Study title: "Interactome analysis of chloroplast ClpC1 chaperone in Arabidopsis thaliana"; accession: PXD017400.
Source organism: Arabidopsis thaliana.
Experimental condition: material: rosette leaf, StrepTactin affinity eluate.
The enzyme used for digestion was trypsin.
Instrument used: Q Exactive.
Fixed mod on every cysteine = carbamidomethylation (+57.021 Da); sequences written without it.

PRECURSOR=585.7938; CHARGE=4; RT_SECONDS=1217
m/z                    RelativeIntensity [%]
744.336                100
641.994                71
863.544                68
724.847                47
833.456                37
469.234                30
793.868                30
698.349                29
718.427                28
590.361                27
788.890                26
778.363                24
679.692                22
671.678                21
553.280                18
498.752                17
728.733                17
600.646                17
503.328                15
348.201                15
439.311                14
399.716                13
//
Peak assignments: 503.328 y4; 553.280 y10++; 590.361 y5; 641.994 y18+++; 679.692 y19+++; 718.427 y6; 724.847 y14++; 788.890 y15++; 833.456 y7
Best candidate: SSELYALKGGNDGSQDQSSLKR
Reliability: 90%
Modifications: none
Elemental formula: C96H158N30O38
Error: +4.6 ppm
Explained intensity: 43%
Bond coverage: 9 of 21
Neutral mass: 2339.146 Da
Order not fixed by the main ion series: S1-E3, Y5-L7, G9-D12, G13-Q15, S19-R22